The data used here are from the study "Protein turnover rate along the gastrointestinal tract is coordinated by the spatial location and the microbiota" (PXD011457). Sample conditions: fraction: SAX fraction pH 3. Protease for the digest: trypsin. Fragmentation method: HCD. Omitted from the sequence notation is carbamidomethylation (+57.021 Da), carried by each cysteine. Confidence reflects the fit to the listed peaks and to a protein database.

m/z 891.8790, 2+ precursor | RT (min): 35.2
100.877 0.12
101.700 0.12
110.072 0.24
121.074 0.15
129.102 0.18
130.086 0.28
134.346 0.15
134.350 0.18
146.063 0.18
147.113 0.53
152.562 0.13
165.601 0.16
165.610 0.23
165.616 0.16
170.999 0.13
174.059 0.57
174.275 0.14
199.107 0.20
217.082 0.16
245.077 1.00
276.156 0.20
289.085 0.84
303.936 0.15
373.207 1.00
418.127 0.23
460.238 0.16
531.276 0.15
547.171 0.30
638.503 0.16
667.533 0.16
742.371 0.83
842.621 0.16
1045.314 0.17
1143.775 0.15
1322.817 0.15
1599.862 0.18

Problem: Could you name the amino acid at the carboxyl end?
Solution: That is lysine (K).

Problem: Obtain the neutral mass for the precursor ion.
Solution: A neutral mass of 1781.743 Da follows from (m/z − 1.00728) × 2.

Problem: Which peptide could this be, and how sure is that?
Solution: [Acetyl]-MDEEELDHPNASPEK (confidence 99%)

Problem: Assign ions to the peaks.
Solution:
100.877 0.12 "n/a"
101.700 0.12 "n/a"
110.072 0.24 "immonium H"
121.074 0.15 "n/a"
129.102 0.18 "y1-H2O"
130.086 0.28 "y1-NH3"
134.346 0.15 "n/a"
134.350 0.18 "n/a"
146.063 0.18 "a1"
147.113 0.53 "y1"
152.562 0.13 "n/a"
165.601 0.16 "n/a"
165.610 0.23 "n/a"
165.616 0.16 "n/a"
170.999 0.13 "n/a"
174.059 0.57 "b1"
174.275 0.14 "n/a"
199.107 0.20 "n/a"
217.082 0.16 "DE-CO internal"
245.077 1.00 "DE internal"
276.156 0.20 "y2"
289.085 0.84 "b2"
303.936 0.15 "n/a"
373.207 1.00 "y3"
418.127 0.23 "b3"
460.238 0.16 "y4"
531.276 0.15 "y5"
547.171 0.30 "b4"
638.503 0.16 "n/a"
667.533 0.16 "n/a"
742.371 0.83 "y7"
842.621 0.16 "n/a"
1045.314 0.17 "n/a"
1143.775 0.15 "n/a"
1322.817 0.15 "n/a"
1599.862 0.18 "n/a"

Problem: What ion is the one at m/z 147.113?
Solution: Identity of m/z 147.113: y1 - the last residue (K), charge 1+.

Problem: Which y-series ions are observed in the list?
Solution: y1, y2, y3, y4, y5 and y7.

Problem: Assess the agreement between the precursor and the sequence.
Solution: Using the theoretical m/z of 891.8780, one obtains an error of +1.1 ppm.